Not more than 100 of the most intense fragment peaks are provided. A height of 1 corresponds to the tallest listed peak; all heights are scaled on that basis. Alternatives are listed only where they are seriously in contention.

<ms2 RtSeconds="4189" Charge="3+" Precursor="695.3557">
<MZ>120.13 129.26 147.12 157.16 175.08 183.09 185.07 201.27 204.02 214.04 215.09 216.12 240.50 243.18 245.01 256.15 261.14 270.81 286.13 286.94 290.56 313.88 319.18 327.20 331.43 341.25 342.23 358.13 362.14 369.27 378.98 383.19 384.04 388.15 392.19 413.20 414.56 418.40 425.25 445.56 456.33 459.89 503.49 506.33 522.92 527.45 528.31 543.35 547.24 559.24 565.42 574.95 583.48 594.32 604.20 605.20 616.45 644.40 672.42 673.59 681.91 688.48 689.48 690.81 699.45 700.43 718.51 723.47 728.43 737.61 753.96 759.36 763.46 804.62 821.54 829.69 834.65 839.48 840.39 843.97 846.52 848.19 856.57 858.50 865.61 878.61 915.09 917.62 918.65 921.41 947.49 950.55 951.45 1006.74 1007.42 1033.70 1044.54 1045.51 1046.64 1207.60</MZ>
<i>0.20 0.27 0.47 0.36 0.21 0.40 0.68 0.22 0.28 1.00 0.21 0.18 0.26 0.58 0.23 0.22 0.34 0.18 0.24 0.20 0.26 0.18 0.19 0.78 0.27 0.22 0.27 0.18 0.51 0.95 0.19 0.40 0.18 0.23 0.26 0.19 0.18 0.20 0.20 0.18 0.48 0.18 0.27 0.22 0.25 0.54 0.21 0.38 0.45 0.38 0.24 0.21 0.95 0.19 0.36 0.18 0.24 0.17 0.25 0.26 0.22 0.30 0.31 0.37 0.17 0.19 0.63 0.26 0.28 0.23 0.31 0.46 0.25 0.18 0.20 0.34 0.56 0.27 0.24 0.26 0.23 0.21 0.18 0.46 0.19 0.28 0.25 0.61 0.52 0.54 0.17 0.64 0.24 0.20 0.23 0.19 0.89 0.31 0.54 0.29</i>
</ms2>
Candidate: LAALELEHYPGMAEAEIAR (confidence 99%)
Mods: none
Mass error: +2.1 ppm
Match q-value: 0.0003
Measured neutral mass: 2083.045 Da
Stretches of unproven order: L1-A2, E5-L6, E7-H8, G11-M12, A15-A18
Identified fragments:
a2 or y1-H2O: 157.16
y1: 175.08
b2: 185.07
b3: 256.15
y3-H2O or a4: 341.25
y3-NH3: 342.23
b4: 369.27
y10^2+: 522.92
y5: 559.24
y11^2+: 604.20
y6: 688.48
prec-H2O^3+: 689.48
y13^2+: 737.61
y7: 759.36
b14^2+: 763.46
y15^2+: 858.50
y16^2+: 915.09
y9: 947.49
y17^2+: 950.55
y10: 1044.54
y10 isotope: 1045.51
y11: 1207.60

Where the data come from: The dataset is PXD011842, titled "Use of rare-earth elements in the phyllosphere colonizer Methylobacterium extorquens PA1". This sample is of Methylorubrum extorquens PA1 origin. The sample: strain: PA1; material: bacterial cells. Digested with trypsin. Fragment spectra were generated by HCD and measured on Orbitrap Fusion. MS2 resolution: low (0.5 m/z tolerance).